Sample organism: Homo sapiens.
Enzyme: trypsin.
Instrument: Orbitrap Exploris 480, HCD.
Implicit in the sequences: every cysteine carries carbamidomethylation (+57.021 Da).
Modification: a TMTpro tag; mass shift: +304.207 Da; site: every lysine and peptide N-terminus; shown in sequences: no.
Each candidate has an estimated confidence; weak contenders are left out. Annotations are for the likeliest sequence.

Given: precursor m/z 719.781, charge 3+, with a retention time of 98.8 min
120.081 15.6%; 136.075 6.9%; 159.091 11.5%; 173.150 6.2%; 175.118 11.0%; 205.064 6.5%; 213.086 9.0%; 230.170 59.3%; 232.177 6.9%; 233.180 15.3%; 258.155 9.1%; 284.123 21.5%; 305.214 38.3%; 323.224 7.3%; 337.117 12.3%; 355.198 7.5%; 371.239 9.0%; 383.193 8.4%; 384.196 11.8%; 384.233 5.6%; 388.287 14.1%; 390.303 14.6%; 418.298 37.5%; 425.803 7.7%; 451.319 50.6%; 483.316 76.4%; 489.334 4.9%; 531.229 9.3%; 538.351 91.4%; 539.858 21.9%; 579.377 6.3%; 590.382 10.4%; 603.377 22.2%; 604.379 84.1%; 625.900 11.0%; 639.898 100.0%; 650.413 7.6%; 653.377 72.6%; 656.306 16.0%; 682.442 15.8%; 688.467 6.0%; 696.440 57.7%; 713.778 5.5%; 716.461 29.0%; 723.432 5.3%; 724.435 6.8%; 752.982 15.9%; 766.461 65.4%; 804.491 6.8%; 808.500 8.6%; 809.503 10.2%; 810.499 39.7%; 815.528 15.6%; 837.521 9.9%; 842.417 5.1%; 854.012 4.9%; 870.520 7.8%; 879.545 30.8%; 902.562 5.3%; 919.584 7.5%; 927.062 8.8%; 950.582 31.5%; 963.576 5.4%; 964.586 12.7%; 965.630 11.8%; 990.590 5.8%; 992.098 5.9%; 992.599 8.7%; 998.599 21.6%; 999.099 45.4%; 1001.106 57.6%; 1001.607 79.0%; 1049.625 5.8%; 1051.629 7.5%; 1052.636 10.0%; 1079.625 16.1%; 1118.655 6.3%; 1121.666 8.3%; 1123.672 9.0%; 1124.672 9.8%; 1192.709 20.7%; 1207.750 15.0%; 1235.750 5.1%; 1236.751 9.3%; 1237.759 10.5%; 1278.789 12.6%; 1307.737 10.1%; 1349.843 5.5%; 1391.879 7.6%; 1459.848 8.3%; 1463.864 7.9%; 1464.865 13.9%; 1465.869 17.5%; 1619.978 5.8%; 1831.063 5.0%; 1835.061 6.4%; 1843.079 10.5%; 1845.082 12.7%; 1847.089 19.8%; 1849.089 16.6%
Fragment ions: 451.319 -> y1 +K | 538.351 -> y2 +S | 653.377 -> y3 +N(+0.98) | 766.461 -> y4 +L | 879.545 -> y5 +L | 950.582 -> y6 +A | 1079.625 -> y7 +E | 1192.709 -> y8 +L | 1307.737 -> y9 +D | 870.520 -> y10(2+) +K | 418.298 -> b1 +L | 425.803 -> b2(2+) +K | 965.630 -> b3 +D | 483.316 -> b3(2+) | 539.858 -> b4(2+) +L | 1207.750 -> b5 +E | 604.379 -> b5(2+) | 1278.789 -> b6 +A | 639.898 -> b6(2+) | 1391.879 -> b7 +L | 696.440 -> b7(2+) | 752.982 -> b8(2+) +L | 1619.978 -> b9 +N(+0.98) | 810.499 -> b9(2+) | 854.012 -> b10(2+) +S | 390.303 -> a1 | 713.778 -> precursor-H2O(3+) | 305.214 -> intact tag
Peptide call: LKDLEALLN(+0.98)SK (confidence 99%)
Monoisotopic mass: 2156.3238 Da
Cleavages seen: 10 of 10
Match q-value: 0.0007
Protein: Prelamin-A/C (LMNA, P02545)
Location: 134-144
Precursor neutral mass: 2156.321 Da